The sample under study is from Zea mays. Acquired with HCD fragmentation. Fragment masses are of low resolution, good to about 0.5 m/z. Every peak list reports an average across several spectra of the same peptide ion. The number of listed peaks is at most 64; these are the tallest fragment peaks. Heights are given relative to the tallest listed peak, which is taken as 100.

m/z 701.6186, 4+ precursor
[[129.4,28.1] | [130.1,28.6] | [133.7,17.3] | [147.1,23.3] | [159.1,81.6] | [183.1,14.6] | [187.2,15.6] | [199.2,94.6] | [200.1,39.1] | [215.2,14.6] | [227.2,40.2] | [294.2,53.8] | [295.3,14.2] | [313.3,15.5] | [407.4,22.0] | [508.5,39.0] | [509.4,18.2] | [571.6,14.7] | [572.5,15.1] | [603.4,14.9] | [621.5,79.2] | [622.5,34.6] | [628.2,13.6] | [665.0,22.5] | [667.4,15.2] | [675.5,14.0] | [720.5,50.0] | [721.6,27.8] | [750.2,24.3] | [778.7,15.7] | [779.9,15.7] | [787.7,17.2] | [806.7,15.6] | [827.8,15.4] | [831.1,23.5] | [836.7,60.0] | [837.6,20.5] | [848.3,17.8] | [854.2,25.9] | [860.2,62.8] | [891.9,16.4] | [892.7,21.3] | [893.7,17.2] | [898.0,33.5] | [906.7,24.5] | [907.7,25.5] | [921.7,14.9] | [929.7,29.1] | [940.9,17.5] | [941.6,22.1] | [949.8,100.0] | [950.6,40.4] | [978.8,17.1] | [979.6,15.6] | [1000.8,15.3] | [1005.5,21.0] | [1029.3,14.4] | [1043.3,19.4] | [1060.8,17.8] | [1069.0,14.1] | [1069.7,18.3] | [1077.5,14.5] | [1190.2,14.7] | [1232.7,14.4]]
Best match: ILAQLQHGQLEHADGNGDWVLTIFK
Estimated confidence: 0.99
Modifications: none
Bond coverage: 11 of 24
Residues whose order the peaks leave open: A3-Q6, G8-G15, N16-D18
Interpreted peaks:
130.1,y1-NH3
147.1,y1
159.1,Imm-W
199.2,a2
227.2,b2
294.2,y2
407.4,y3
508.5,y4
603.4,y5-H2O
621.5,y5
622.5,y5 M+1
667.4,b6 or y18^3
720.5,y6
721.6,y6 M+1
806.7,b15^2
860.2,y23^3
906.7,y7
949.8,b18^2
1000.8,y18^2
1069.0,y19^2
1232.7,y11-NH3